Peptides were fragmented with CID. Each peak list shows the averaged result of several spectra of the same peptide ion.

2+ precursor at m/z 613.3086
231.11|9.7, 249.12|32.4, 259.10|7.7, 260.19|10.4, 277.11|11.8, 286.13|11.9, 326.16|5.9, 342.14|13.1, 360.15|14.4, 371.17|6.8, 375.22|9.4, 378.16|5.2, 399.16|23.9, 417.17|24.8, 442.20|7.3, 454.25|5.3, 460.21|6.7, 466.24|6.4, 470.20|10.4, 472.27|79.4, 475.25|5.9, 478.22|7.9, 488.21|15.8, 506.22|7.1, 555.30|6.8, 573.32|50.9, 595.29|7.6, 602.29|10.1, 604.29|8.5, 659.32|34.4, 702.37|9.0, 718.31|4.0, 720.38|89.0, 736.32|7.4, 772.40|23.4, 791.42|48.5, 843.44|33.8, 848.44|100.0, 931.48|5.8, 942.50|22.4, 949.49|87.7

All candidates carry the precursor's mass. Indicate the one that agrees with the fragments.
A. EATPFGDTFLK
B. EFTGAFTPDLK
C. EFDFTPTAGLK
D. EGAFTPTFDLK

B

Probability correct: 99%
Ion assignments: 848.44 -> y8, 720.38 -> y6, 949.49 -> y9, 472.27 -> y4, 573.32 -> y5, 791.42 -> y7, 249.12 -> a2, 417.17 -> b4-H2O, 488.21 -> b5-H2O, 360.15 -> b3-H2O, 277.11 -> b2, 260.19 -> y2, 375.22 -> y3, 702.37 -> y6-H2O, 604.29 -> precursor-H2O(2+), 478.22 -> a5, 259.10 -> b2-H2O, 736.32 -> b7-H2O, 506.22 -> b5, 555.30 -> y5-H2O, 466.24 -> y9-H2O(2+), 326.16 -> int(PDL), 475.25 -> y9(2+), 931.48 -> y9-H2O, 454.25 -> y4-H2O, 378.16 -> b3